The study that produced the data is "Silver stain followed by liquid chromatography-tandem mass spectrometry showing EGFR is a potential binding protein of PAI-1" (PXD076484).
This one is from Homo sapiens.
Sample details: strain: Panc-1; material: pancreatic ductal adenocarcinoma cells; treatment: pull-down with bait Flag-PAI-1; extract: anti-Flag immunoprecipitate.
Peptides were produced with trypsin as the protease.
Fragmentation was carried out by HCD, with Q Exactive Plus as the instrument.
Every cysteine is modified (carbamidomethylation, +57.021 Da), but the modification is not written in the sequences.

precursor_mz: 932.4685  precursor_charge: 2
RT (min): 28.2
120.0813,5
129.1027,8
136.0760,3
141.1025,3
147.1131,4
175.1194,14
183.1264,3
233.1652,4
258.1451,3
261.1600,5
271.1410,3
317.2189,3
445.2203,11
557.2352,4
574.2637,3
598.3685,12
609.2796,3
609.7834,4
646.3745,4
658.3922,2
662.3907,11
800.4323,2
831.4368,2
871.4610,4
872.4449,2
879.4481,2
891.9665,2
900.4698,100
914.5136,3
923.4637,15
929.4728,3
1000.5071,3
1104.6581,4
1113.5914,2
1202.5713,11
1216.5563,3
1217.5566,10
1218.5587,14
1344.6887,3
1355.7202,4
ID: (+26)-RFDEILEASDGIM(ox)VAR - favoured, 80%
Precursor neutral mass: 1862.922 Da
Peak assignments:
120.08 → imm. F
175.12 → y(1)
183.13 → b(1)
445.22 → b(3)
557.24 → b(4)-17
574.26 → b(4)
598.37 → y(6)-64
800.43 → b(6)
871.46 → y(9)-64
900.47 → precursor-64(2+)
923.46 → precursor-18(2+)
929.47 → b(7)
1000.51 → b(8)
1113.59 → y(11)-64
1202.57 → b(10)
1355.72 → y(13)-64